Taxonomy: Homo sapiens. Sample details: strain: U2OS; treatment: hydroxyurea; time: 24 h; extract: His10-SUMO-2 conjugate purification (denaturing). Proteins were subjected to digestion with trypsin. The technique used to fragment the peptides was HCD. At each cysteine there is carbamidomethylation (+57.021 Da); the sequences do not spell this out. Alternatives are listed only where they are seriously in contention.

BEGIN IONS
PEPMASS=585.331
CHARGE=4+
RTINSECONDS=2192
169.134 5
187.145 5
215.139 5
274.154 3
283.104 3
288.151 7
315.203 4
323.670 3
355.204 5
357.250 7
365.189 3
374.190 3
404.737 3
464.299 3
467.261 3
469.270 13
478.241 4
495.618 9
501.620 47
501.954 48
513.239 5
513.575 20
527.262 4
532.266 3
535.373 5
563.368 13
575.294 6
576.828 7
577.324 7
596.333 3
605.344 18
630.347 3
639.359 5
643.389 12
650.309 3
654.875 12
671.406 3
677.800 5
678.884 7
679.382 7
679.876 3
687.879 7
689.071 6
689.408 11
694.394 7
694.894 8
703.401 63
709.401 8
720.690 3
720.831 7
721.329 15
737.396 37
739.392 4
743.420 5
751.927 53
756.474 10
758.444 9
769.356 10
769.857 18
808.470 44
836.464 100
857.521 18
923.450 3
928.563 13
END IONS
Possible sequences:
  GSEPRPLVPPVSGHATIARTPAK - very strong
Chemical formula: C103H172N32O30; Calculated mass: 2337.2917 Da; Source protein: Nuclear receptor corepressor 2 (NCOR2, Q9Y618); Location: 1975-1997; Species: Homo sapiens; Measured neutral mass: 2337.295 Da; Order not fixed by the main ion series: G1-E3, P4-R5, P6-L7, S12-H14, A18-T20, P21-K23
Marked peaks: 315.203 y3, 643.389 y6, 756.474 y7, 857.521 y8, 928.563 y9, 605.344 y12^2, 654.875 y13^2, 703.401 y14^2, 469.270 y14^3, 751.927 y15^2, 501.620 y15^3, 689.071 y20^3, 527.262 b5, 737.396 b7, 836.464 b8, 467.261 b9^2, 596.333 y12-H2O^2, 694.394 y14-H2O^2, 694.894 y14-NH3^2, 743.420 y15-NH3^2, 709.401 a7, 808.470 a8, 187.145 int TI-CO, 215.139 int TI, 464.299 int PRPL, 478.241 int PVSGH, 563.368 int PRPLV, 575.294 int PPVSGH, 501.954 y15^3 M+1, 689.408 y20^3 M+1